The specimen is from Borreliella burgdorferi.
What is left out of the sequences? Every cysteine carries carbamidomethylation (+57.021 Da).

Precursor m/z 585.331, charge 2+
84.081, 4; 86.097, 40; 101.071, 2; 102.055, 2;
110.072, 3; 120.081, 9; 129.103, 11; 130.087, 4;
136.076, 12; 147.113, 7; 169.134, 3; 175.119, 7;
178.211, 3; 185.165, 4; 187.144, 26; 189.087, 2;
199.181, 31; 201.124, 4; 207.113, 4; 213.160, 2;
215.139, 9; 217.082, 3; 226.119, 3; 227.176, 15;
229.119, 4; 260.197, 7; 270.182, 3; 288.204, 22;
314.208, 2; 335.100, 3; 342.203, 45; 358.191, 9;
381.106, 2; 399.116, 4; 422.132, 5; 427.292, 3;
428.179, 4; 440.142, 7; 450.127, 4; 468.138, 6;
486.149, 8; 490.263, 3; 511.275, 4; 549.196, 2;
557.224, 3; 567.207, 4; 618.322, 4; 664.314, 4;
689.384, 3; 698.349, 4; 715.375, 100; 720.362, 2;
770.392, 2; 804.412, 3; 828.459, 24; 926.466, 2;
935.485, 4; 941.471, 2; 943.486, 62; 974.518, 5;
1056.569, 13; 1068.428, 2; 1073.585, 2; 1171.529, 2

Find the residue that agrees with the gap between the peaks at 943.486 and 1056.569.
They sit 113.083 apart, and that matches leucine or isoleucine (L/I) (residue mass 113.084).

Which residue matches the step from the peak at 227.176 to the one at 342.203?
Peak-to-peak difference 115.027; matches asparagine (N) with deamidation, residue mass 115.027.

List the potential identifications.
ILN[+0.9840]IIY[+79.9663]IVK - very strong, 98%

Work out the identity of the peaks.
* 84.081 = K-NH3 immonium
* 86.097 = L/I immonium
* 129.103 = y1-H2O
* 130.087 = y1-NH3
* 136.076 = Y immonium
* 147.113 = y1
* 185.165 = internal IV-CO
* 199.181 = a2
* 201.124 = internal LN[+0.9840]-CO
* 213.160 = internal IV
* 227.176 = b2
* 229.119 = internal LN[+0.9840]
* 314.208 = a3
* 342.203 = b3
* 358.191 = y5++
* 698.349 = y5-NH3
* 715.375 = y5
* 828.459 = y6
* 926.466 = y7-NH3
* 943.486 = y7
* 1056.569 = y8

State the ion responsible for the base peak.
What appears at m/z 715.375 is y5, namely the last 5 residues (IYIVK), charge 1+.

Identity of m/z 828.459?
The ion y6 gives the peak at m/z 828.459; it corresponds to the last 6 residues (IIYIVK), charge 1+.

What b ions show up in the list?
b2 and b3.

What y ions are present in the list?
y1, y5, y6, y7 and y8.